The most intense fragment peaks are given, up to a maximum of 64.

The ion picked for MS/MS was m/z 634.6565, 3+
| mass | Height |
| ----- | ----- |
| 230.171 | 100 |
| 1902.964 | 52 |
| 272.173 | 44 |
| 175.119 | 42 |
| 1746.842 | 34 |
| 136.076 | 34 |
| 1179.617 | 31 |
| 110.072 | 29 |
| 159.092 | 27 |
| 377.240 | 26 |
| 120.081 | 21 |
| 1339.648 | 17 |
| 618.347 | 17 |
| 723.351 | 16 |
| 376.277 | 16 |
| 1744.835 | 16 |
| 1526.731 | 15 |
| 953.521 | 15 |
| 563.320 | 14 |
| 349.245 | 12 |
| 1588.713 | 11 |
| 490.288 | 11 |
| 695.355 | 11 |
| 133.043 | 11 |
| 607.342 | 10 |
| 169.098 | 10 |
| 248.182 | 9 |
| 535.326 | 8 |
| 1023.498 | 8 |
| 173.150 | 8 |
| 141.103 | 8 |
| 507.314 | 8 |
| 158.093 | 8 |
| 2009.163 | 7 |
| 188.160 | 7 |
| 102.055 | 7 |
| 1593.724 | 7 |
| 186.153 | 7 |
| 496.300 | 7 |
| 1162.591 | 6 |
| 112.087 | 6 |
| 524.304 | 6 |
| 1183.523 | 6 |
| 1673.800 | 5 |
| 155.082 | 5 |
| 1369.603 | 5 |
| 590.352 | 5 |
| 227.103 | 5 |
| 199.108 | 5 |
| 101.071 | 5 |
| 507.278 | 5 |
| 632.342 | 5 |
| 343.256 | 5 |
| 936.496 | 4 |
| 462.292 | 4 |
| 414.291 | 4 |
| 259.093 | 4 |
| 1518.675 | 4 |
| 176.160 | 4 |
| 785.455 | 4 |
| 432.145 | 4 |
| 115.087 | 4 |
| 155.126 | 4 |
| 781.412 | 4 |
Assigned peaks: 102.055 (imm(E)); 112.087 (imm(R-NH3)); 120.081 (imm(F)); 133.043 (imm(C(cam))); 158.093 (y1-NH3+); 159.092 (imm(W)); 175.119 (y1+); 230.171 (cleaved tag); 349.245 (a1+); 377.240 (b1+); 535.326 (a2+); 563.320 (b2+); 632.342 (internal C(+57.02)GK(+229.16)G); 695.355 (a3+); 723.351 (b3+); 936.496 (y6-NH3+); 953.521 (y6+); 1162.591 (y8-NH3+); 1179.617 (y8+); 1339.648 (y9+)
Assignment: (+229.16)-FWC(+57.02)PEC(+57.02)GK(+229.16)GFR
Posterior probability: 0.99
Also possible: none
Bond coverage: 5 of 10
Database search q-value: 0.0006
Protein match: Zinc finger protein 579 (ZNF579, Q8NAF0)
Residues the ladder does not order: P4-E5, C6-F10

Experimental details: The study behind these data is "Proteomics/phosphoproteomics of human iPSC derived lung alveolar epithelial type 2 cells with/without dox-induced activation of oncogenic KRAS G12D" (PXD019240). Sample species: Homo sapiens. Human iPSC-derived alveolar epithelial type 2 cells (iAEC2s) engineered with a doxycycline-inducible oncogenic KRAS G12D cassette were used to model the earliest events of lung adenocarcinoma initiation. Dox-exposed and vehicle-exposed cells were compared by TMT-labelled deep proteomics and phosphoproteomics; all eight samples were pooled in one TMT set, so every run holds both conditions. Experimental condition: strain: iPSC line with NKX2-1 GFP and SFTPC tdTomato reporters; material: iPSC-derived alveolar epithelial type 2 cells; genotype: doxycycline-inducible KRAS G12D in AAVS1; extract: whole proteome; tmt mix: doxycycline vs vehicle. Digestion enzyme: trypsin. Instrument | Q Exactive HF-X. Note that fragments of known charge are reported as if singly charged.